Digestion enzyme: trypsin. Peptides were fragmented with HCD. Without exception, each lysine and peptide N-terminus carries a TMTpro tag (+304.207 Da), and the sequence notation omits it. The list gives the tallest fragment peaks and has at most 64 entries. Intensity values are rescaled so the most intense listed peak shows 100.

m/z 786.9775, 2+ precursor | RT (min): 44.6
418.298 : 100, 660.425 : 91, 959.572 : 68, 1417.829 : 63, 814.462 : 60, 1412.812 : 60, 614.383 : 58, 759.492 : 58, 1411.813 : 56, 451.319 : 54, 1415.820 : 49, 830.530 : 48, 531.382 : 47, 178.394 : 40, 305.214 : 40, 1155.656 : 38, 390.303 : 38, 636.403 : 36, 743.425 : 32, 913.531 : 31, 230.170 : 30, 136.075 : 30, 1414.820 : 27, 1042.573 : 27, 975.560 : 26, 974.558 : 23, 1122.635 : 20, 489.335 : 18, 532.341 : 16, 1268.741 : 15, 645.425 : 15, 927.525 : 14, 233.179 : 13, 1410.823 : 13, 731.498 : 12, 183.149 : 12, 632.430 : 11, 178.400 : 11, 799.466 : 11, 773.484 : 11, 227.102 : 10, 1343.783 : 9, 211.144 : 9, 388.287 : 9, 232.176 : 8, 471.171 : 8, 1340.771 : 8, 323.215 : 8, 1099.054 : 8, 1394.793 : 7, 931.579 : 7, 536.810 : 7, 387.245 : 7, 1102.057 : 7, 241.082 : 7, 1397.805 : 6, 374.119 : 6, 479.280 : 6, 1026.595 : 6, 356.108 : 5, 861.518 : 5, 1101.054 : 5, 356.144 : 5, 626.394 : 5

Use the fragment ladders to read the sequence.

Charge 2+ and m/z 786.9775 put the neutral mass of the precursor at 1571.940 Da.

y series (read from the C-terminus; start 19.018, water plus a proton):
y1 451.319: +432.301 = K(+304.21)
y2 614.383: +163.064 = Y
y3 743.425: +129.042 = E
y4 814.462: +71.037 = A
y5 913.531: +99.069 = V
y6 1042.573: +129.042 = E
y7 1155.656: +113.083 = L/I
The gap from the last y ion to the whole peptide (MH+) is 417.29, which corresponds to L/I with the terminal +304.21

Beginning at a proton (1.007), read the b ions from the N-terminus:
b1 418.298: +417.291 = L/I with the terminal +304.21
b2 531.382: +113.084 = L/I
b3 660.425: +129.043 = E
b4 759.492: +99.067 = V
b5 830.530: +71.038 = A
b6 959.572: +129.042 = E
b7 1122.635: +163.063 = Y
Taking water and the last b ion from MH+ leaves 432.30 = K(+304.21)

Result: LLEVAEYK, 1571.942 Da (calculated). The ladders do not distinguish L from I.

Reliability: confident, 99%
Assigned peaks: y1 (451.319), y2 (614.383), y3 (743.425), y4 (814.462), y5 (913.531), y6 (1042.573), y7 (1155.656), b1 (418.298), b2 (531.382), b3 (660.425), b4 (759.492), b5 (830.530), b6 (959.572), b7 (1122.635), a1 (390.303), a3 (632.430), a4 (731.498), a6 (931.579), immonium Y (136.075), tag ion (305.214)